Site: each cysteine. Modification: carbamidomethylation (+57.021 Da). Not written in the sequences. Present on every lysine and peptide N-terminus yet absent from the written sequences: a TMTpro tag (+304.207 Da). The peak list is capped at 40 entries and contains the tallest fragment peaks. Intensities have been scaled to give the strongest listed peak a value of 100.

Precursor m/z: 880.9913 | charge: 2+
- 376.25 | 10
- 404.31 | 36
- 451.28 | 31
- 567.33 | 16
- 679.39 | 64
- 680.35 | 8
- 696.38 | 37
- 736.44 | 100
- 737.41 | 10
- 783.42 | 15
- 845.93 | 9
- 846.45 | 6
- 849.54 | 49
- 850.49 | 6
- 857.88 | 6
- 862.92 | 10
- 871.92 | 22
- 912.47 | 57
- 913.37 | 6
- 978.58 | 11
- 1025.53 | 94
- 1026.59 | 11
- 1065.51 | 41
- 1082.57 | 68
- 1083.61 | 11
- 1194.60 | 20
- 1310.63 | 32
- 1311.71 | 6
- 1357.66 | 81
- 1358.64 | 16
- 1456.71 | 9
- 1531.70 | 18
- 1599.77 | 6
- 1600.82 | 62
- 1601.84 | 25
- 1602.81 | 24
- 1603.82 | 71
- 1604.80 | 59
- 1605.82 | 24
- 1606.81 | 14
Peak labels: y1 = 451.28 | y3 = 679.39 | y4 = 736.44 | y5 = 849.54 | y6 = 978.58 | y7 = 1065.51 | y8 = 1194.60 | y9 = 1357.66 | b1 = 404.31 | b2 = 567.33 | b3 = 696.38 | b4 = 783.42 | b5 = 912.47 | b6 = 1025.53 | b7 = 1082.57 | b9 = 1310.63 | a1 = 376.25 | precursor-H2O++ = 871.92 | y3 M+1 = 680.35 | y4 M+1 = 737.41 | y5 M+1 = 850.49 | b5 M+1 = 913.37 | b6 M+1 = 1026.59 | b7 M+1 = 1083.61 | b9 M+1 = 1311.71 | y9 M+1 = 1358.64
Rank 1: VYESELGPMK (0.99)
Calculated monoisotopic mass: 1759.9676 Da
Precursor error: +0.3 ppm
Explained intensity: 71%
Backbone bonds with an ion: 8 of 9
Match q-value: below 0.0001
Source protein: N-acetylneuraminate synthase (KY5_4998, A0A291QES1)
Observed mass: 1759.968 Da
Order not fixed by the main ion series: P8-M9

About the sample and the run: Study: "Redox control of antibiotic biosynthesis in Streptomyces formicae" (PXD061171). Origin (species): Streptomyces formicae. Recorded for this sample: material: whole-cell biomass; medium: SFM agar; time: 5 days growth. Peptides were produced with trypsin as the protease. Spectra were acquired by CID fragmentation; the instrument was Orbitrap Eclipse. Fragment masses are of low resolution, good to about 0.5 m/z.